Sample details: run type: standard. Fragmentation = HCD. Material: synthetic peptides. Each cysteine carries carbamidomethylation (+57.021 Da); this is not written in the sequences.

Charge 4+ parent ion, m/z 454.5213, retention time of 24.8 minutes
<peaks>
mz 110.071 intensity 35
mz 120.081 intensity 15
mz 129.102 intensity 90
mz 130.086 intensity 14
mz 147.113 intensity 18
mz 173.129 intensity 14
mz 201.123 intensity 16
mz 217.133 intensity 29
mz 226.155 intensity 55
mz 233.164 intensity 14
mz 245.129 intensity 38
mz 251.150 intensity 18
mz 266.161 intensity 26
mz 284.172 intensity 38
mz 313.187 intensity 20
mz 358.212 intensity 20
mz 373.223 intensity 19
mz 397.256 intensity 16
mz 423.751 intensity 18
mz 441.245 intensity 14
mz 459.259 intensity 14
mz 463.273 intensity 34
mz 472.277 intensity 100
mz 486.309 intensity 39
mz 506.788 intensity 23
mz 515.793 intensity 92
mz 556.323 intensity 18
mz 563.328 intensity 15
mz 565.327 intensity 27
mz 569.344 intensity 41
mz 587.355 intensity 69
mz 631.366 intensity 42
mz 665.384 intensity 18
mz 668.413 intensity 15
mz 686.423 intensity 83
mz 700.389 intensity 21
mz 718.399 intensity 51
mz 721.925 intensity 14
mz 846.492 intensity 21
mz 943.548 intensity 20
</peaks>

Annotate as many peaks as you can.
147.113 is y1 +K; 284.172 is y2 +H; 397.256 is y3 +L; 631.366 is y5 +PH; 718.399 is y6 +S; 846.492 is y7 +K; 423.751 is y7²⁺; 943.548 is y8 +P; 472.277 is y8²⁺; 515.793 is y9²⁺ +S; 565.327 is y10²⁺ +V; 665.384 is y12²⁺ +TV; 721.925 is y13²⁺ +I; 226.155 is b2 +KP; 373.223 is b3 +F; 486.309 is b4 +I; 587.355 is b5 +T; 686.423 is b6 +V; 129.102 is y1-H2O; 130.086 is y1-NH3; 266.161 is y2-H2O; 700.389 is y6-H2O; 463.273 is y8-H2O²⁺; 506.788 is y9-H2O²⁺; 556.323 is y10-H2O²⁺; 569.344 is b5-H2O; 668.413 is b6-H2O; 173.129 is int. TV-CO; 201.123 is int. TV; 217.133 is int. PF-CO; 245.129 is int. PF; 251.150 is int. HL; 313.187 is int. SPK; 358.212 is int. PFI; 459.259 is int. PFIT; 110.071 is immonium H; 120.081 is immonium F

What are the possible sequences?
{"KPFITVVSPKSPHLHK": "99%"}

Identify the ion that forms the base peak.
The m/z 472.277 peak is y8²⁺, meaning the last 8 residues (PKSPHLHK), charge 2+.

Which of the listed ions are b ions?
b2, b3, b4, b5 and b6.

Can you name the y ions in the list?
y1, y2, y3, y5, y6, y7, y8, y9, y10, y12 and y13.

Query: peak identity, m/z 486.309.
The peak at m/z 486.309 comes from b4, that is, the first 4 residues (KPFI), charge 1+.